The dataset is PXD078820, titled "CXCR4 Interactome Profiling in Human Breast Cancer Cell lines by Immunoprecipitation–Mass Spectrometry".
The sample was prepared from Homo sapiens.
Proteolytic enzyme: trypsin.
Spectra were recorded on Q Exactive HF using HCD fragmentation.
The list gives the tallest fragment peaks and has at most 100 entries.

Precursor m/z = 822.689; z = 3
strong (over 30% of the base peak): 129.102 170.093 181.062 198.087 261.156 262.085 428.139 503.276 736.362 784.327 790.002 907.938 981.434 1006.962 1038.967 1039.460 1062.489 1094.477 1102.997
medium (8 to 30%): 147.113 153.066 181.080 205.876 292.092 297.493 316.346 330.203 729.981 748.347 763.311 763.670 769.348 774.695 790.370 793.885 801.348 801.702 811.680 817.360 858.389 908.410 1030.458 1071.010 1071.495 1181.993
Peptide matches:
  NM(+15.99)QDM(+15.99)VEDYRNKYEDEINK: 99%
Mods: oxidation on M2 and oxidation on M5 | Chemical formula: C101H156N28O40S2 | Intensity explained: 54% | Bonds covered: 10 of 18 | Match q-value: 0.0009 | Protein match: Keratin, type II cytoskeletal 1 (KRT1, P04264) | Position in protein: 258-276 | Order not fixed by the main ion series: N1-M2, Y9-D15, E16-I17
Fragment matches: y1-H2O = 129.10, y1 = 147.11, b2-CH4SO = 198.09, y2 = 261.16, b2 = 262.09, y4 = 503.28, y11^2 = 736.36, y12^2 = 793.89, y13^2 = 858.39, y14^2 = 907.94, y15^2 = 981.43, y16-CH4SO^2 = 1006.96, y16-NH3^2 = 1030.46, y16^2 = 1038.97, y16^2+i = 1039.46, y17-NH3^2 = 1094.48, y17^2 = 1103.00